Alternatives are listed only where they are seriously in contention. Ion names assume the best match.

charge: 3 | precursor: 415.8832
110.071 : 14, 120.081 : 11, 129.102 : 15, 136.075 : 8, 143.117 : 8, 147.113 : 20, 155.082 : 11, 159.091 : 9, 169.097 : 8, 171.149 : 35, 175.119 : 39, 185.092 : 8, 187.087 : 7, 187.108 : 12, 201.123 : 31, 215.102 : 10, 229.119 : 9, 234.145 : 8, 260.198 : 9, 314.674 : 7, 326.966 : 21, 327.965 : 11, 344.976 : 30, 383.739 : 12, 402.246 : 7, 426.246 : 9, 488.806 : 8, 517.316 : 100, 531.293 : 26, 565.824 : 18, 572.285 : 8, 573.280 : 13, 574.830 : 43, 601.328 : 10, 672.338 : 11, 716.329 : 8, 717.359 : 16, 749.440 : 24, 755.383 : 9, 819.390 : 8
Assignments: {"147.113": "y1 +K", "234.145": "y2 +S", "573.280": "y5 +HMA", "672.338": "y6 +V", "819.390": "y7 +M[Oxidation]", "129.102": "y1-H2O", "755.383": "y7-CH4SO", "171.149": "a2", "110.071": "imm(H)"}
Proposed sequence: VVDLM[Oxidation]VHMASK [almost certain, 98%]
Calculated mass: 1244.6257 Da | Mass error: +1.6 ppm | Explained intensity: 20% | Species: Bos taurus | Measured neutral mass: 1244.628 Da

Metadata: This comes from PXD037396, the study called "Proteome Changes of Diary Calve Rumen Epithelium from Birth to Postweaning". Derived from Bos taurus. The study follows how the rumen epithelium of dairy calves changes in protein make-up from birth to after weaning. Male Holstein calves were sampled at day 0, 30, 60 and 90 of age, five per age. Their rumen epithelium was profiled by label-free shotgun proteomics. Sample details: strain: Holstein; material: rumen epithelium. The digesting enzyme was trypsin. Mass spectrometer: Q Exactive HF. Fragmentation method: HCD.